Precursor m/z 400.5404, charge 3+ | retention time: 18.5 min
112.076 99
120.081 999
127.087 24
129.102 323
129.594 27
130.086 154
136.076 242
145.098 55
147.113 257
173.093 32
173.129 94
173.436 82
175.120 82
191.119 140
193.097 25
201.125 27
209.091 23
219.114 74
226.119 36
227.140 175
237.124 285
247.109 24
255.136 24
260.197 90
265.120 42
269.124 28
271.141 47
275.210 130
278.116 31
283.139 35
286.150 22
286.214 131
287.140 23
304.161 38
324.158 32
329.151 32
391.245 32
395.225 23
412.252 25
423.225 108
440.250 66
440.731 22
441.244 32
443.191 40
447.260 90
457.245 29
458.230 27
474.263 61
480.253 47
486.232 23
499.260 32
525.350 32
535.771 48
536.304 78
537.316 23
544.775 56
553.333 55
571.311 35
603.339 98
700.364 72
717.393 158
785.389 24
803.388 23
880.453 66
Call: FATYNK[+27.9949]GDKK
Reliability: very likely
Mods: formylation on K6
Elemental formula: C54H82N14O17
Mass error: +0.9 ppm
Matched intensity: 64%
Bonds covered: 7 of 9
Protein's organism: Fusobacterium nucleatum
Ion assignments:
- 120.081: imm F
- 129.102: y1-H2O
- 237.124: internal TY-CO
- 147.113: y1
- 136.076: imm Y
- 717.393: y6
- 130.086: y1-NH3
- 191.119: a2
- 275.210: y2
- 603.339: y5
- 447.260: y4
- 219.114: b2
- 700.364: y6-NH3
- 880.453: y7
- 145.098: internal AT-CO
- 271.141: internal NK[+27.9949]
- 265.120: internal TY
- 443.191: internal NK[+27.9949]GD
- 173.093: internal AT
- 278.116: internal YN
- 457.245: internal K[+27.9949]GDK
- 129.594: y2-NH3++
- 247.109: internal TY-H2O
- 440.731: y7++

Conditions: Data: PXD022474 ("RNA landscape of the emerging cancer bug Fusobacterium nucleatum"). This one is from Fusobacterium nucleatum subsp. nucleatum ATCC 23726. Conditions of this sample: strain: ATCC 23726. Peptides were generated by digestion with trypsin. MS2 spectra: HCD, acquired on Orbitrap Fusion.